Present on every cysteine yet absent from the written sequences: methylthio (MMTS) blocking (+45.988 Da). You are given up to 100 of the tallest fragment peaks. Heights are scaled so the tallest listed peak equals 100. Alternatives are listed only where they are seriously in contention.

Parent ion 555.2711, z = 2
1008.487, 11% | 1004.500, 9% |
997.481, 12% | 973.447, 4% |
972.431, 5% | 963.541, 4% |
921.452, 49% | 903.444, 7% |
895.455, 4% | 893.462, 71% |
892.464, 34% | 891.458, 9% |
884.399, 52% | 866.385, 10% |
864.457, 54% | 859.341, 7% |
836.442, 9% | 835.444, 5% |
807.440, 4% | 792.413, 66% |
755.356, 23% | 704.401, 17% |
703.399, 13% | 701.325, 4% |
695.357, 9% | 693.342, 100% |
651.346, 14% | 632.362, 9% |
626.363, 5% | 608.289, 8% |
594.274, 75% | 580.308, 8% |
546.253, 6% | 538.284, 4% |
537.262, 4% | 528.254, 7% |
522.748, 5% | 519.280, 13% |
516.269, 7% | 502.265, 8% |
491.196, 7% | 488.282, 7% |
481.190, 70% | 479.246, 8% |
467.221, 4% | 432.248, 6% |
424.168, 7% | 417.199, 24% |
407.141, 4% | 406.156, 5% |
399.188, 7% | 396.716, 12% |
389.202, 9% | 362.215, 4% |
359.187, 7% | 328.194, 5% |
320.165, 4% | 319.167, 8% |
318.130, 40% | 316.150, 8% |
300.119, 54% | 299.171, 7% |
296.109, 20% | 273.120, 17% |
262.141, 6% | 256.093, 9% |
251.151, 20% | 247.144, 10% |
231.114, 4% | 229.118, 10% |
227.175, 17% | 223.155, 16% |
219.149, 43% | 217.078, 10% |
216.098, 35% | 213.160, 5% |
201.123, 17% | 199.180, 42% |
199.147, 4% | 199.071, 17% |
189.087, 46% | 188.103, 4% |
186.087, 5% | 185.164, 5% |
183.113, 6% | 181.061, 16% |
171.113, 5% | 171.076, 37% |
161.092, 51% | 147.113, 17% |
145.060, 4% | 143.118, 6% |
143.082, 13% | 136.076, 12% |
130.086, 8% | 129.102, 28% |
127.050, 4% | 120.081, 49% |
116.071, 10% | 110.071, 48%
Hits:
1. TSEVVIGQCK - 0.99
Modifications: only the fixed ones | Monoisotopic mass: 1108.5257 Da | Mass error: +1.8 ppm | Intensity explained: 46% | Bonds covered: 9 of 9 | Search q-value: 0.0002 | Source protein: Histidine-rich glycoprotein (Hrg, Q99PS8) | Position in protein: 95-104 | Organism: Rattus norvegicus
Matched peaks: 129.102 y1-18, 130.086 y1-17, 143.118 internal IG-28, 147.113 y1, 161.092 a2, 171.076 b2-18, 171.113 internal IG, 185.164 internal VI-28, 186.087 internal GQ, 189.087 b2, 201.123 internal EV-28, 213.160 internal VI, 229.118 internal EV, 296.109 y2, 299.171 internal IGQ, 300.119 b3-18, 316.150 internal SEV, 318.130 b3, 389.202 a4, 399.188 b4-18, 406.156 y3-18, 407.141 y3-17, 417.199 b4, 424.168 y3, 481.190 y4, 516.269 b5, 594.274 y5, 693.342 y6, 792.413 y7, 903.444 y8-18, 921.452 y8, 1008.487 y9
Likely interfering peptide: SQGMALSLGDK (2+, m/z 553.78): 216.098 b2, 262.141 y2, 273.120 b3, 432.248 y4, 519.280 y5, 632.362 y6, 703.399 y7, 891.458 y9

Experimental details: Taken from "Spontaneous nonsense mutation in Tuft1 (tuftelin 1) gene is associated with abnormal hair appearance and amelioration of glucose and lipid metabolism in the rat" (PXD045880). The sample was obtained from Rattus norvegicus. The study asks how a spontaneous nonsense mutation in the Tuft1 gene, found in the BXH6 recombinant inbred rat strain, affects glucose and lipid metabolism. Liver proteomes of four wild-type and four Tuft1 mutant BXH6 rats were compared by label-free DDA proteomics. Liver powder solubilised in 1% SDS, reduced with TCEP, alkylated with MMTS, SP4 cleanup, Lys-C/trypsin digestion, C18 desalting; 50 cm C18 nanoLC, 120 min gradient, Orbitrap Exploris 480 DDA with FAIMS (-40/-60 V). Proteins were proteolysed with trypsin. Precursors were fragmented using HCD; instrument: Orbitrap Exploris 480.